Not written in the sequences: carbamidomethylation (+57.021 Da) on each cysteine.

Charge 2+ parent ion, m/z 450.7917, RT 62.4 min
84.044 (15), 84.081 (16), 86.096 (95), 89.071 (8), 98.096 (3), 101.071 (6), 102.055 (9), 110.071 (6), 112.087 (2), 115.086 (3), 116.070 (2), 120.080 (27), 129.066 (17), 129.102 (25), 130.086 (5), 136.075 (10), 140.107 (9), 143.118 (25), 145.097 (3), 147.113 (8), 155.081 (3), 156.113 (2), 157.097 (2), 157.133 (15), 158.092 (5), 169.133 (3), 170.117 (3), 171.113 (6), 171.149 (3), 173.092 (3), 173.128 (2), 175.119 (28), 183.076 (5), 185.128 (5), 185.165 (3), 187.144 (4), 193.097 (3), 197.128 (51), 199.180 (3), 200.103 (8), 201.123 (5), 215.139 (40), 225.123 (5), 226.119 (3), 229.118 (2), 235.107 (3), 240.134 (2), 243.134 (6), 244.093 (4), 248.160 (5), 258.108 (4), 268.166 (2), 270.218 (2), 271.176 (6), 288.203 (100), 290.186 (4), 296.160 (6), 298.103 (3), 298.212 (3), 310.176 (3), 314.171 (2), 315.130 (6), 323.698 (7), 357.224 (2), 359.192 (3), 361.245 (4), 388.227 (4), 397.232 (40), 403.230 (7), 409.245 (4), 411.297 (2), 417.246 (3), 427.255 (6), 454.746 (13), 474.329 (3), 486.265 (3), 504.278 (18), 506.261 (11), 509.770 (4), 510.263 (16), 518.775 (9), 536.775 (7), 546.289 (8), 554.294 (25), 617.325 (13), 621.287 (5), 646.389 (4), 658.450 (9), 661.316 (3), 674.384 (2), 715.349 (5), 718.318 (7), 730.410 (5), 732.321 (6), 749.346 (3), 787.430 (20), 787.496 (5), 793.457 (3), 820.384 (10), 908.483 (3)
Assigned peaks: 147.11: y1 +K | 248.16: y2 +T | 361.25: y3 +L | 474.33: y4 +L | 658.45: y5 +K(prop) | 787.50: y6 +E | 243.13: b2 +LE | 427.26: b3 +K(prop) | 129.10: y1-H2O | 130.09: y1-NH3 | 225.12: b2-H2O | 409.25: b3-H2O | 215.14: a2 | 411.30: internal K(prop)LL | 84.04: imm(E-H2O) | 84.08: imm(K-NH3) | 86.10: imm(L/I) | 102.06: imm(E)
Proposed peptide: LEK(prop)LLTK
How sure: 0.75

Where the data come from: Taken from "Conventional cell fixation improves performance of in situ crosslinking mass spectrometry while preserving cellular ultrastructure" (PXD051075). The study's record names Escherichia coli and Homo sapiens. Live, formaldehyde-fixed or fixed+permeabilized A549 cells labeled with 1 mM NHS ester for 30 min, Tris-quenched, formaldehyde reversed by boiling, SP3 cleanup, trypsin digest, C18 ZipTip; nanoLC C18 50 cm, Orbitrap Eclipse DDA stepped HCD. Experimental condition: strain: A549; material: cells; treatment: no fixation; dose: 1 mM labeling reagent; time: 30 min labeling; medium: Ham's F-12K with 10% FBS. Digestion enzyme: trypsin. The instrument in this experiment was Orbitrap Eclipse; ions were fragmented by HCD.